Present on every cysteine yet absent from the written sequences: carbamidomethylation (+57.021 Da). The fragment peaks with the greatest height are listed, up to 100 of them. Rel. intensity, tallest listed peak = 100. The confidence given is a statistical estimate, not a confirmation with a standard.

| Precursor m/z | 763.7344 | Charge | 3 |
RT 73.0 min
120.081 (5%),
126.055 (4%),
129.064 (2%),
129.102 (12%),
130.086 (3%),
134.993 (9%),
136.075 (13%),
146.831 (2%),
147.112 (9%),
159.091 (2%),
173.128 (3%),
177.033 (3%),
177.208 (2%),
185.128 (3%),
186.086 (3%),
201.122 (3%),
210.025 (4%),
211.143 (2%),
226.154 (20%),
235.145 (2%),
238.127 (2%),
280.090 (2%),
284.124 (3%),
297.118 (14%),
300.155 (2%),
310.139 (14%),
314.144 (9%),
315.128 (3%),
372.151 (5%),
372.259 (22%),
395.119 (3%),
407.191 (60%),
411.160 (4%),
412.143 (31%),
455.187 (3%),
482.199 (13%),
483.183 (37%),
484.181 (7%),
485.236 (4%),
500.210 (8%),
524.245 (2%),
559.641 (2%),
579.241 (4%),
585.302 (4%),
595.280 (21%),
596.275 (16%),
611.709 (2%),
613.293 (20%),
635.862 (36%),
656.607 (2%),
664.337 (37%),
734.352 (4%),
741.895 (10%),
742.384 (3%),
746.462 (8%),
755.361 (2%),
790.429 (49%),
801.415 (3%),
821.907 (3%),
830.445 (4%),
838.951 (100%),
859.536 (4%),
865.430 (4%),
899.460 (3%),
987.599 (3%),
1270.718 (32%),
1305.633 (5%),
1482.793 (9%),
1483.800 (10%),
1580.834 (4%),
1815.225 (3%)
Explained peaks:
120.08,immonium F
129.10,y1-H2O
130.09,y1-NH3
147.11,y1
185.13,int AI
186.09,b2
211.14,int IP
226.15,int PK
284.12,int PGE
297.12,b3-NH3
300.16,int DAI
310.14,int PPD
314.14,b3
315.13,int QDA
372.15,int GQDA
372.26,y3
407.19,int PPPD
411.16,b4-H2O
412.14,b4-NH3
482.20,b5-H2O
483.18,b5-NH3
500.21,b5
585.30,a6
595.28,b6-H2O
596.28,b6-NH3
613.29,b6
635.86,y11 2+
741.90,y13 2+
746.46,y6
790.43,y14 2+
830.45,y15-NH3 2+
838.95,y15 2+
859.54,y7
987.60,y8
1270.72,y11
1482.79,y13
1483.80,y13 isotope
Match: QGQDAIPPPDPGEQIFNLPKK (almost certain, 99%)
Modifications: none
Elemental formula: C103H161N27O32
Calculated mass: 2288.1801 Da
Error: +0.6 ppm
Share of listed intensity explained: 80%
Cleavages seen: 12 of 20
Protein's organism: Homo sapiens
Neutral mass: 2288.181 Da
Residues the ladder does not order: Q1-G2, D4-A5, P9-D10, P11-E13, F16-L18, P19-K20

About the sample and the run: Species sampled: Homo sapiens. Sample details: strain: HEK293; material: cells; method: affinity purification LC-MS/MS, Q Exactive. Peptides were generated by digestion with trypsin. The method of fragmentation was HCD.